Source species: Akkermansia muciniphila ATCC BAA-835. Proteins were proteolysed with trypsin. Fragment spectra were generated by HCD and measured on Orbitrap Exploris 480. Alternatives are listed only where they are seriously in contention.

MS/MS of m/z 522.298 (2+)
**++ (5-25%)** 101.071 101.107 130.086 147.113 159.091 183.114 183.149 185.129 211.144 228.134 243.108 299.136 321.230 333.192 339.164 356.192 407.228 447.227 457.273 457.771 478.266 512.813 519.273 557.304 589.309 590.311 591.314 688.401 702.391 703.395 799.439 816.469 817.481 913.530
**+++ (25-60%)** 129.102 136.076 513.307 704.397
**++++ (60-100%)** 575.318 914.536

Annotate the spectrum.
- y(1)+, 147.113
- y(4)+, 478.266
- y(5)+, 575.318
- y(6)+, 688.401
- b(2)+, 228.134
- b(3)+, 356.192
- y(1)-H2O+, 129.102
- y(1)-NH3+, 130.086
- y(7)-NH3+, 799.439
- b(3)-NH3+, 339.164
- immonium Q, 101.071
- immonium K, 101.107
- immonium Y, 136.076

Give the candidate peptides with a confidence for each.
1. LNQLPPYAK (prob. 99%)

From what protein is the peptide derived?
Sel1 domain protein repeat-containing protein (Amuc_2163, B2UPU2), residues 371 to 379.

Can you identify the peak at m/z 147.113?
The ion observed at m/z 147.113 is y(1)+. It represents the last residue (K), charge 1+.